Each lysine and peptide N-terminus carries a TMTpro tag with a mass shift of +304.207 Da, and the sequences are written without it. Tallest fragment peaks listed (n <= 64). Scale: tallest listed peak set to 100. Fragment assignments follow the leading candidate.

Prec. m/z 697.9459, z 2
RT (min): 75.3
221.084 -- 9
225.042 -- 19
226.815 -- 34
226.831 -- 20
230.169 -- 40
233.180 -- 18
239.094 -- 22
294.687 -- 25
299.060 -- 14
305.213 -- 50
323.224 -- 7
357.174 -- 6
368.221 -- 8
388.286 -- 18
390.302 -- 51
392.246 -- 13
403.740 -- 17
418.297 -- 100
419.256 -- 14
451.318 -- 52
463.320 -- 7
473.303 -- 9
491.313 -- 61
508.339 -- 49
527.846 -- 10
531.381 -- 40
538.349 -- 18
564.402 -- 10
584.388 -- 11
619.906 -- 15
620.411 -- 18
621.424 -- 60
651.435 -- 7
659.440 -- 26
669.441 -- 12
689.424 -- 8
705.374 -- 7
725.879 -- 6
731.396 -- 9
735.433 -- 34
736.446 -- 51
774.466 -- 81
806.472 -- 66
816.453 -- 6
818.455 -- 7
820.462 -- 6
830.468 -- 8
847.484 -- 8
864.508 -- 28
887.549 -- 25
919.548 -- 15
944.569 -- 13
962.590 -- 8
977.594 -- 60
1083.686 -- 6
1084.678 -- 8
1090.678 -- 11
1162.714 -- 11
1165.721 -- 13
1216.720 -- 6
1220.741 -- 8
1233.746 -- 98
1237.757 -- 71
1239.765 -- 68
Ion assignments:
451.318: y1 +K
508.339: y2 +G
621.424: y3 +L
736.446: y4 +D
864.508: y5 +Q
977.594: y6 +L
418.297: b1 +I
531.381: b2 +L
659.440: b3 +Q
774.466: b4 +D
887.549: b5 +L
944.569: b6 +G
491.313: y2-NH3
847.484: y5-NH3
390.302: a1
357.174: int. LQD
305.213: cleaved tag
Sequence: ILQDLGK
Reliability: confident, 99%
Modifications: only the fixed ones; Chemical formula: C51[13C]14H113N11[15N]4O17; Monoisotopic mass: 1393.8790 Da; Mass error: -1.3 ppm; Bonds covered: 6 of 6; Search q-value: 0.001; Species: Bdellovibrio bacteriovorus; Observed mass: 1393.877 Da

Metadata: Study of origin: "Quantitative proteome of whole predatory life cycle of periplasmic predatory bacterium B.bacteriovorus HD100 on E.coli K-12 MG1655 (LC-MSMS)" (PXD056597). Sample source (organism): Bdellovibrio bacteriovorus HD100. The sample: strain: HD100 and K-12 MG1655; material: cell pellet; genotype: wild type; medium: Ca/HEPES buffer. The enzyme used for digestion was trypsin. The instrument used was Orbitrap Fusion Lumos.